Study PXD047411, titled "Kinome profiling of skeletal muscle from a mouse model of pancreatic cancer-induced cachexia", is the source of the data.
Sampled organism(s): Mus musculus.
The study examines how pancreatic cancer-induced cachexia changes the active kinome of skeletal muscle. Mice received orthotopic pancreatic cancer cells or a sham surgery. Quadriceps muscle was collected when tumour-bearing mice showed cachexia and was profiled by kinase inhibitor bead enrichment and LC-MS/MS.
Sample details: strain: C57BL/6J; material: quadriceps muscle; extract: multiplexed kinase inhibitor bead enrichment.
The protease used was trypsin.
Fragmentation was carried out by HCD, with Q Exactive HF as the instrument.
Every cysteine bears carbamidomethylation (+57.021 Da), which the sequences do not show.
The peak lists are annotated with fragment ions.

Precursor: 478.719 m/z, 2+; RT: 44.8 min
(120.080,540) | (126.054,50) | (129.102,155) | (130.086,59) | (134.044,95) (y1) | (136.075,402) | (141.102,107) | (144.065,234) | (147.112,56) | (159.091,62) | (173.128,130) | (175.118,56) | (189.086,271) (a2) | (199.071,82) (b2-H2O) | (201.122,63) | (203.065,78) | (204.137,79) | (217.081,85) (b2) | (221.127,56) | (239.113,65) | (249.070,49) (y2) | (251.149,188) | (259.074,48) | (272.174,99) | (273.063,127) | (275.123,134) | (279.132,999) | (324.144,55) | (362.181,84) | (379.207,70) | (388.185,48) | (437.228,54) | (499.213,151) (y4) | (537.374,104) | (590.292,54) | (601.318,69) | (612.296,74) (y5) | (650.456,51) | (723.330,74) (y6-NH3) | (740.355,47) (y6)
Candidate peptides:
1. DTQLHLDD (confidence 99%)
PTMs: none
Bond coverage: 5 of 7
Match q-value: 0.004
Observed mass: 955.423 Da
Order not shown by the fragments: D1-T2, H5-L6